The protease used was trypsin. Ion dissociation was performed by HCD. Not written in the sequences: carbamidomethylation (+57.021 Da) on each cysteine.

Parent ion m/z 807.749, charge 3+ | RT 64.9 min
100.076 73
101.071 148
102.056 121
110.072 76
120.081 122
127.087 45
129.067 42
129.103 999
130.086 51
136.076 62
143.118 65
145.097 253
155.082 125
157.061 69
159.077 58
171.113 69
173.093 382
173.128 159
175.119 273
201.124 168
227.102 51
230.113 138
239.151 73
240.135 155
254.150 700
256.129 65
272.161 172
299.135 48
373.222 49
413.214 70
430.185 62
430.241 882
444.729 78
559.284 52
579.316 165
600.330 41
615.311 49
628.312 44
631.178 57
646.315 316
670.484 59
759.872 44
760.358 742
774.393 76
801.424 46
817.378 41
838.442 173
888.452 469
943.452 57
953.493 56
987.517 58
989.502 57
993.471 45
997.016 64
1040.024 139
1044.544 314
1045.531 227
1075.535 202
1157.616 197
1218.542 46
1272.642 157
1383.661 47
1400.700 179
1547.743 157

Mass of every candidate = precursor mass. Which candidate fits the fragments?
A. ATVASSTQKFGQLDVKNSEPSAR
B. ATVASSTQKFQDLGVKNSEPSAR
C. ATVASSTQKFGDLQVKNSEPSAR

B, i.e. ATVASSTQKFQDLGVKNSEPSAR.

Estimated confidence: 99%
Annotation:
  101.071 imm Q
  102.056 imm E
  120.081 imm F
  143.118 VA-CO internal
  145.097 a2
  155.082 b2-H2O
  159.077 AS internal
  171.113 VA internal
  173.093 b2
  173.128 TV-CO internal
  175.119 y1
  201.124 TV internal
  227.102 EP internal
  230.113 TQ internal
  254.150 b3-H2O
  256.129 PSA internal
  272.161 b3
  413.214 y4-NH3
  430.241 y4
  444.729 y8++
  559.284 y5
  579.316 y11++
  628.312 y6-H2O
  646.315 y6
  760.358 y7
  774.393 y14++
  838.442 y15++
  888.452 y8
  987.517 y9
  1040.024 y19++
  1044.544 y10
  1075.535 y20++
  1157.616 y11
  1272.642 y12
  1400.700 y13